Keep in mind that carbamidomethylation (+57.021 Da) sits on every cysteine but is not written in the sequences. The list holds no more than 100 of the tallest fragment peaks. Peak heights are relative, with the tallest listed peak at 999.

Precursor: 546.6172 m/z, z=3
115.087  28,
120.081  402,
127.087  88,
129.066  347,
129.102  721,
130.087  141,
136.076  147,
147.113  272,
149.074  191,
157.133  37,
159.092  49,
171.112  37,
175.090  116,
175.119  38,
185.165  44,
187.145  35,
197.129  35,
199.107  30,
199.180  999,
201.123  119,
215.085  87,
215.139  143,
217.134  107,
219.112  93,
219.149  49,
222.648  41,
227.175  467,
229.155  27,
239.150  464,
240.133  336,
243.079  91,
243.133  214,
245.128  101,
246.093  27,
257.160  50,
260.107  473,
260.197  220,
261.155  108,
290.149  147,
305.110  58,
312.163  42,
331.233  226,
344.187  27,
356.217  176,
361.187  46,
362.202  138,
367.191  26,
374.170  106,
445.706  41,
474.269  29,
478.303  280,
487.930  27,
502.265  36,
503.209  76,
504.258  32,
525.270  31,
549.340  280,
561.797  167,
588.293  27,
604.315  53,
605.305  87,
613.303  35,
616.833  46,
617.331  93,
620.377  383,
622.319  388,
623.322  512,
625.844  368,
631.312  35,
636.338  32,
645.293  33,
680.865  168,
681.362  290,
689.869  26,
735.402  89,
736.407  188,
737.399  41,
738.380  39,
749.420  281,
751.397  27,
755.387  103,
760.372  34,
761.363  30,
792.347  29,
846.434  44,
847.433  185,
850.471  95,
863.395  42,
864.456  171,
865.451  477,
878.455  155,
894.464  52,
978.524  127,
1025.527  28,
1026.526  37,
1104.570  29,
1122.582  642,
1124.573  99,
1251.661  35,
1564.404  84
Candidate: GAMQKPFEEAAFALK (prob. 99%)
Modifications: none
Formula: C75H116N18O21S
Theoretical neutral mass: 1636.8283 Da
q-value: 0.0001
Organism: Psylliodes chrysocephalus
Observed mass: 1636.830 Da
Annotated peaks:
mz,ion
120.081,imm. F
129.066,b_2
129.102,y_1-H2O
130.087,y_1-NH3
147.113,y_1
260.107,b_3
260.197,y_2
290.149,AAF internal
331.233,y_3
361.187,AAFA internal
374.170,PFE internal
478.303,y_4
502.265,KPFE internal
504.258,y_9-H2O²⁺
549.340,y_5
561.797,y_10²⁺
616.833,y_11-H2O²⁺
617.331,y_11-NH3²⁺
620.377,y_6
625.844,y_11²⁺
680.865,y_12-H2O²⁺
681.362,y_12-NH3²⁺
689.869,y_12²⁺
749.420,y_7
755.387,y_13²⁺
760.372,b_7
878.455,y_8
1025.527,y_9
1104.570,y_10-H2O
1122.582,y_10
Probably co-isolated: LLELPYTNK/2 at m/z 545.81, with b_2 227.175, y_2 261.155, b_3 356.217, y_3 362.202, y_4 525.270, y_5 622.319, y_6 735.402

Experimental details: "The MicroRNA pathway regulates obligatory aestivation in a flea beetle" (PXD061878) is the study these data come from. Biological source: Psylliodes chrysocephalus. The sample: material: whole body, adult females (pool of 4). The peptides come from proteins digested with trypsin. Spectra were recorded on Q Exactive using HCD fragmentation.